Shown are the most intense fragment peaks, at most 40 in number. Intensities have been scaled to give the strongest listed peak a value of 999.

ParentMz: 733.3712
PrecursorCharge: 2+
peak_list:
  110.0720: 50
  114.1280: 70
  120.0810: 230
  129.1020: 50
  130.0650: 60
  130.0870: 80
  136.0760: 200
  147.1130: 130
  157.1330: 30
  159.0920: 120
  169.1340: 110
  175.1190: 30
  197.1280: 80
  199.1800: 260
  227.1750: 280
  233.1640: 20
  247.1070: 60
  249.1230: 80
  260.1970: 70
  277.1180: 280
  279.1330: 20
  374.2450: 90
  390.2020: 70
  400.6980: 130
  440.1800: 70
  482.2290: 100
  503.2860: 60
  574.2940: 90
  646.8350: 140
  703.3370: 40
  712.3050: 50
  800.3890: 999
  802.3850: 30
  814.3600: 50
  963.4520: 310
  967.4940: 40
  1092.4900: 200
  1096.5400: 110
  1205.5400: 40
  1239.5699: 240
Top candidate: LLFEYPESSGPAR
Confidence: 99%
Mods: none; Formula: C67H100N16O21; Calculated mass: 1464.7249 Da; Precursor mass error: +2.0 ppm; Explained intensity: 73%; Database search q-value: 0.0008; Observed mass: 1464.728 Da; Residues the ladder does not order: S8-A12
Marked peaks:
ion	m/z
immonium F	120.0810
immonium Y	136.0760
y1	175.1190
a2	199.1800
b2	227.1750
internal-FE-CO	249.1230
internal-FE	277.1180
b3	374.2450
internal-LFE	390.2020
y8^2+	400.6980
internal-FEY	440.1800
y9^2+	482.2290
b4	503.2860
y6	574.2940
y7	703.3370
y8	800.3890
y9	963.4520
y10	1092.4900
y11	1239.5699

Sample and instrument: Species of origin: Mus musculus. Experimental condition: material: brain. The protease here was trypsin. Acquired on Q Exactive.